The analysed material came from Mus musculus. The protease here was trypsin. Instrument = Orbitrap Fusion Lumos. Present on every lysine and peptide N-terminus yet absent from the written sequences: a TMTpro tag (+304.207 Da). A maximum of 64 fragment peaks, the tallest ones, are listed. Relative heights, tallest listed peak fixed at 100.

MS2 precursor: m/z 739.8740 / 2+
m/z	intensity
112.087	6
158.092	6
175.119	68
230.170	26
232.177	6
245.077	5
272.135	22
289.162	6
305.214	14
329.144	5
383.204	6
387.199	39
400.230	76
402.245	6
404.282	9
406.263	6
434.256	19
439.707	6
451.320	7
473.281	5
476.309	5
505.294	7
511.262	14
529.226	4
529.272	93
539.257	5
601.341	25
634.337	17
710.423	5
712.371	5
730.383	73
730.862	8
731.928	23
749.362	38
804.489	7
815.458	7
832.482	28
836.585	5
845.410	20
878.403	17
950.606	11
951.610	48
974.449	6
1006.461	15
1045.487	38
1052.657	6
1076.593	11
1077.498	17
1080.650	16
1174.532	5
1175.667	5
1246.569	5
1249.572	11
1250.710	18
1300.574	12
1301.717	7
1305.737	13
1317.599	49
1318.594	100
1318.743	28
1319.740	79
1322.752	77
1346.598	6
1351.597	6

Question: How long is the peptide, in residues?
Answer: A total of 10 residues.

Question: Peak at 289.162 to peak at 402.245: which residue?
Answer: Taking the difference yields 113.083, in agreement with leucine or isoleucine (L/I), residue mass 113.084.

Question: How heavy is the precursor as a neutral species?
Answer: 1477.733 Da = 2 × (m/z − 1.00728).

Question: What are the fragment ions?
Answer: y1 +R (175.119) | y2 +N (289.162) | y3 +I (402.245) | y4 +A (473.281) | y5 +Q (601.341) | y6 +E (730.383) | y7 +D (845.410) | y8 +E (974.449) | y9 +A (1045.487) | b1 +E (434.256) | b2 +A (505.294) | b3 +E (634.337) | b4 +D (749.362) | b5 +E (878.403) | b6 +Q (1006.461) | b7 +A (1077.498) | y1-NH3 (158.092) | y2-NH3 (272.135) | y6-H2O (712.371) | a1 (406.263) | parent-H2O(2+) (730.862) | EQA internal (329.144) | imm(R-NH3) (112.087) | whole tag (305.214)

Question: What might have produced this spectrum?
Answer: EAEDEQAINR
Chance of being right: 0.99

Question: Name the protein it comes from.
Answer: HEAT repeat-containing protein 1 (Heatr1, G3X9B1), residues 1657 to 1666.

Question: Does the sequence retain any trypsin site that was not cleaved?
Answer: No.

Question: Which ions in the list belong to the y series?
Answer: y1, y2, y3, y4, y5, y6, y7, y8 and y9.

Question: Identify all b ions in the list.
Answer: b1, b2, b3, b4, b5, b6 and b7.